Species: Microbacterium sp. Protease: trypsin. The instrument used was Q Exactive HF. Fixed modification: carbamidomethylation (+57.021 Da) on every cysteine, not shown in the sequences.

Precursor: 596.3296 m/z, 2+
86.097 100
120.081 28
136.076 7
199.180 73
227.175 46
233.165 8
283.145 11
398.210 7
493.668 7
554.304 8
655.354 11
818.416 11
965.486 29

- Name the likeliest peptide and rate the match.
  ILFYTGVNHK, 0.99

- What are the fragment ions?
  398.210: y3; 554.304: y5; 655.354: y6; 818.416: y7; 965.486: y8; 227.175: b2; 199.180: a2; 86.097: imm L/I; 120.081: imm F; 136.076: imm Y

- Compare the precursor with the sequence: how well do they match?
  The m/z calculates to 596.3297, so the error is -0.1 ppm.

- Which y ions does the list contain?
  y3, y5, y6, y7 and y8.

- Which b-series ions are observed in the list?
  b2.

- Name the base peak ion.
  The ion imm L/I gives the peak at m/z 86.097; it corresponds to the immonium ion of leucine or isoleucine.